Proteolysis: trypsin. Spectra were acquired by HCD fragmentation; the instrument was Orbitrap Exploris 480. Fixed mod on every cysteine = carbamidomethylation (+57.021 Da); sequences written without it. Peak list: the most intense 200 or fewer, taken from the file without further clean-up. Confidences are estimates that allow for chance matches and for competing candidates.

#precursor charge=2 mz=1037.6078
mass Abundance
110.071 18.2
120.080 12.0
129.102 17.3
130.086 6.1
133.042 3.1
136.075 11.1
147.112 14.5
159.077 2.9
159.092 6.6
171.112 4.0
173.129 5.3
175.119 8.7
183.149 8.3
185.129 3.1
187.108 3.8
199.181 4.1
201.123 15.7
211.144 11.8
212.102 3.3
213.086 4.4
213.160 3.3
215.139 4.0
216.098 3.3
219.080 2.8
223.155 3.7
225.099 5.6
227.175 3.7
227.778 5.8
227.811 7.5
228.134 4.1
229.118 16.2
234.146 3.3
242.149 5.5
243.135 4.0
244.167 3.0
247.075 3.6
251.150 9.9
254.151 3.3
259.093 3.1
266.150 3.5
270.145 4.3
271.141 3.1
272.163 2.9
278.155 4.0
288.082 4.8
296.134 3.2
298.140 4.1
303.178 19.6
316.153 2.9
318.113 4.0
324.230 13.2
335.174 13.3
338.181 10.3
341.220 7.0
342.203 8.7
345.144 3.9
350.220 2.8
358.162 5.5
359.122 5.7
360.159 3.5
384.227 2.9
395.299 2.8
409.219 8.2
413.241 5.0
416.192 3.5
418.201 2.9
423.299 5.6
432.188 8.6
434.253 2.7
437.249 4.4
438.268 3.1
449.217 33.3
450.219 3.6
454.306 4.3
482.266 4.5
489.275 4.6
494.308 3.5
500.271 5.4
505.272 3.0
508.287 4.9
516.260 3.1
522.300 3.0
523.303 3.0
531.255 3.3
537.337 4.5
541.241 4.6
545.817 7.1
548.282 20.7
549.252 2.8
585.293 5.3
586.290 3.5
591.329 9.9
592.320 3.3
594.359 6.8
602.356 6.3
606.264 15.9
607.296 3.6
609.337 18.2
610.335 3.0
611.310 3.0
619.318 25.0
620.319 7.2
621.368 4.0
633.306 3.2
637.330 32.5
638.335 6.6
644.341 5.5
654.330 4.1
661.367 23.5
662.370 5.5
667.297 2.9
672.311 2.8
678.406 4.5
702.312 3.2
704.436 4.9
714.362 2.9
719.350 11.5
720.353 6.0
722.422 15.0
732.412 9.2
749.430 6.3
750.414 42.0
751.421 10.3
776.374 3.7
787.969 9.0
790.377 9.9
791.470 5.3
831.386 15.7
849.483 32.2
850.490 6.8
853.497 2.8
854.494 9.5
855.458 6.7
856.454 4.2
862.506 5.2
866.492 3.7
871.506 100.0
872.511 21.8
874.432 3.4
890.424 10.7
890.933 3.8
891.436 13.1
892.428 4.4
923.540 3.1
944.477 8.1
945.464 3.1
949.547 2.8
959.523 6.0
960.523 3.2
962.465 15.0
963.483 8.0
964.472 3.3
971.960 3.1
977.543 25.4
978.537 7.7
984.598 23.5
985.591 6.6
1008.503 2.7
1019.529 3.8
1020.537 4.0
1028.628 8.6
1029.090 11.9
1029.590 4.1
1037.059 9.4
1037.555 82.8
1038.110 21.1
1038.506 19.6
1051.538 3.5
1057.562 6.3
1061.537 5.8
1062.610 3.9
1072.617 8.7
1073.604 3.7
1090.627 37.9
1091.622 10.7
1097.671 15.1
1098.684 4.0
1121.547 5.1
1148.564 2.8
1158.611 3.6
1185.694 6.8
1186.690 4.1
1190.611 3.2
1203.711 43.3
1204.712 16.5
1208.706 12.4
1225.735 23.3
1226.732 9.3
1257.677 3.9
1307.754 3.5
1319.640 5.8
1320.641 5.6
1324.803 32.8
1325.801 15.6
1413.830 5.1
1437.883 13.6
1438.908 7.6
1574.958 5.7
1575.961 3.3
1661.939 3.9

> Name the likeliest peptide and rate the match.
EVLASHLVQLIPILVNGMK (prob. 0.99)

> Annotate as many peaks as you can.
147.112 (y1), 278.155 (y2), 335.174 (y3), 449.217 (y4), 548.282 (y5), 661.367 (y6), 871.506 (y8), 984.598 (y9), 1097.671 (y10), 1225.735 (y11), 1324.803 (y12), 1437.883 (y13), 1574.958 (y14), 787.969 (y14^2), 229.118 (b2), 342.203 (b3), 413.241 (b4), 500.271 (b5), 637.330 (b6), 750.414 (b7), 849.483 (b8), 977.543 (b9), 489.275 (b9^2), 1090.627 (b10), 545.817 (b10^2), 1203.711 (b11), 602.356 (b11^2), 1413.830 (b13), 129.102 (y1-H2O), 130.086 (y1-NH3), 432.188 (y4-NH3), 531.255 (y5-NH3), 644.341 (y6-NH3), 1208.706 (y11-NH3), 482.266 (b5-H2O), 619.318 (b6-H2O), 732.412 (b7-H2O), 959.523 (b9-H2O), 1072.617 (b10-H2O), 1073.604 (b10-NH3), 1185.694 (b11-H2O), 201.123 (a2), 609.337 (a6), 722.422 (a7), 949.547 (a9), 1029.090 (precursor-NH3^2), 159.077 (AS internal), 183.149 (IP-CO internal), 185.129 (LA internal), 199.181 (LI-CO internal), 211.144 (IP internal), 213.160 (VL internal), 223.155 (HL-CO internal), 225.099 (SH internal), 227.175 (LI internal), 228.134 (VQ internal), 242.149 (QL internal), 251.150 (HL internal), 271.141 (VNG internal), 296.134 (ASH internal), 324.230 (LIP internal), 338.181 (SHL internal), 341.220 (LVQ internal), 350.220 (HLV internal), 384.227 (LVNG internal), 409.219 (LASH internal), 423.299 (PILV internal), 437.249 (SHLV internal), 537.337 (PILVN internal), 594.359 (PILVNG internal), 110.071 (immonium H), 450.219 (y4 iso1), 610.335 (a6 iso1), 620.319 (b6-H2O iso1), 638.335 (b6 iso1), 662.370 (y6 iso1), 751.421 (b7 iso1), 850.490 (b8 iso1), 872.511 (y8 iso1), 960.523 (b9-H2O iso1), 1029.590 (precursor-NH3^2 iso1), 1091.622 (b10 iso1), 1186.690 (b11-H2O iso1), 1204.712 (b11 iso1), 1226.732 (y11 iso1), 1325.801 (y12 iso1), 1575.961 (y14 iso1)
Probably mixed in: DGDAQSLKEHLIDELDYILLPTEGWNK, charge 3, m/z 1038.18; its peaks: 288.082 (b3), 359.122 (b4), 944.477 (y8), 1057.562 (y9)